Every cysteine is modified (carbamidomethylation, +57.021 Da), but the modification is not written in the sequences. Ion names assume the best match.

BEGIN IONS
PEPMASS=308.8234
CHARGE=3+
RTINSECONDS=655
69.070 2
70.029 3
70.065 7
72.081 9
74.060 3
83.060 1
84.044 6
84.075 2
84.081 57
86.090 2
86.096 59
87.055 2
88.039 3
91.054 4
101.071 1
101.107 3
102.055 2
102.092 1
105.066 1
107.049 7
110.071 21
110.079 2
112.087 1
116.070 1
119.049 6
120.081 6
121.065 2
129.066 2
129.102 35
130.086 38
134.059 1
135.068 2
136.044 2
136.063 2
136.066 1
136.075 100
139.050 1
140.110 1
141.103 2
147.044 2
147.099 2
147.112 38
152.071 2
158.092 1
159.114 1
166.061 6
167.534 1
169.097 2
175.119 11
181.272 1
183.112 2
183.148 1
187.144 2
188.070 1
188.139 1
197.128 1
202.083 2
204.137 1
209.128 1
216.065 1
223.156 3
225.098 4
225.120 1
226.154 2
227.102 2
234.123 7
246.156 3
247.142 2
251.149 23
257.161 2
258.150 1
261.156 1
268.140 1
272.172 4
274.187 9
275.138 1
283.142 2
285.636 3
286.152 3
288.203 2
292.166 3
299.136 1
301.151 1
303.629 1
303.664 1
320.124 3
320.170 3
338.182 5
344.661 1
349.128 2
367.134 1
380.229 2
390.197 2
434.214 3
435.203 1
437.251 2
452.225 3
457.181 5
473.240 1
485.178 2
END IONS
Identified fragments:
ion	m/z
y_1+	147.112
y_1++	74.060
y_3+	473.240
b_2+	251.149
b_3+	338.182
b_4+	452.225
y_1-H2O+	129.102
y_1-NH3+	130.086
y_2-H2O+	292.166
b_3-H2O+	320.170
b_4-H2O+	434.214
b_4-NH3+	435.203
a_2+	223.156
int. SN	202.083
int. HS	225.098
Imm-K-NH3	84.081
Imm-L/I	86.096
Imm-N	87.055
Imm-K	101.107
Imm-H	110.071
Imm-Y	136.075
First choice: LHSNYYK (prob. 40%)

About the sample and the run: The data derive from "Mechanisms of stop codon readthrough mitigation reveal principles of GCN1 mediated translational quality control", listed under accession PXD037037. Organisms in this study: Caenorhabditis elegans and Homo sapiens. Digestion of the proteins employed trypsin. Instrument: Q Exactive HF; fragmentation: HCD.